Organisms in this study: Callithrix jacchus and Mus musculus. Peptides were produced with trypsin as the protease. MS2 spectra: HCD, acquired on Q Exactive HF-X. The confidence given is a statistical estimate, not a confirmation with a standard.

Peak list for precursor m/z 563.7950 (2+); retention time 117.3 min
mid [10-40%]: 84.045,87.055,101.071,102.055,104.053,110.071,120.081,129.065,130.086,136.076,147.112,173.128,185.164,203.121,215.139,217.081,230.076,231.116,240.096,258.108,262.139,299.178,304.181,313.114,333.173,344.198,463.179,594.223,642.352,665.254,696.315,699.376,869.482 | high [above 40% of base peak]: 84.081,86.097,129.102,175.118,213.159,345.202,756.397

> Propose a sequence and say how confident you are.
EQLGGPELQR
Probability correct: 99%

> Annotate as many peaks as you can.
84.045 -> imm(E-H2O), 86.097 -> imm(L/I), 101.071 -> imm(Q), 102.055 -> a1, 175.118 -> y1, 240.096 -> b2-H2O, 258.108 -> b2, 642.352 -> y5, 699.376 -> y6, 756.397 -> y7, 869.482 -> y8

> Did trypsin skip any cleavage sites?
It has none.

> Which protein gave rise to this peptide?
Peptide deformylase (PDF, U3EZZ0, Callithrix jacchus), residues 85 to 94.

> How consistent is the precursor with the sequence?
Using the theoretical m/z of 563.7962, one obtains an error of -2.1 ppm.

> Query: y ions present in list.
y1, y5, y6, y7 and y8.